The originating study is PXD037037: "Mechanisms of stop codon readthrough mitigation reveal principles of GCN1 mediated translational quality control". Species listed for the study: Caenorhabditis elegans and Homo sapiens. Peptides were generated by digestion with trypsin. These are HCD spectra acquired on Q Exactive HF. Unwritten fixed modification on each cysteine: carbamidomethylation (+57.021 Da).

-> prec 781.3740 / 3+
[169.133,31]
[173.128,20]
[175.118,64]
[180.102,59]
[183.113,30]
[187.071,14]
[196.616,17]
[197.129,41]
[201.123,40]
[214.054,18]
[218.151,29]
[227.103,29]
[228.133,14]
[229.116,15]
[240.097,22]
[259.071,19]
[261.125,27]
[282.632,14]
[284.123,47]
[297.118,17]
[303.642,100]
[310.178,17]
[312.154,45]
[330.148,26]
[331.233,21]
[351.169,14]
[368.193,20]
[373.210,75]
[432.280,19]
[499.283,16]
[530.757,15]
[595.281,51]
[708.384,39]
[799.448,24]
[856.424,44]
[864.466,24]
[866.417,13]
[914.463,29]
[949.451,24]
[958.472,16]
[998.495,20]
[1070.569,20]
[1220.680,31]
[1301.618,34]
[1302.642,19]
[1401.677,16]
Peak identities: 218.15 is y2 +AK | 331.23 is y3 +L | 432.28 is y4 +T | 799.45 is y7 +HMV | 914.46 is y8 +D | 1070.57 is y10 +GV | 1301.62 is y12 +AC | 856.42 is y16 2+ | 949.45 is y18 2+ +GE | 201.12 is b2 +VT | 183.11 is b2-H2O | 330.15 is b3-H2O | 173.13 is a2 | 284.12 is internal PGE | 312.15 is internal PVD
Peptide: VTM[Oxidation]PGEPVDVACGVDHMVTLAK
Confidence: very likely
Molecular formula: C99H164N26O33S3 | Monoisotopic mass: 2341.1116 Da | Precursor error: -4.9 ppm | Share of listed intensity explained: 34% | Protein match: RCC1-like G exchanging factor-like protein (RCC1L, Q96I51) | Stretches of unproven order: V1-T2, M3-P4, G5-E6, P7-V10, A11-C12, G13-V14, H16-V18, A21-K22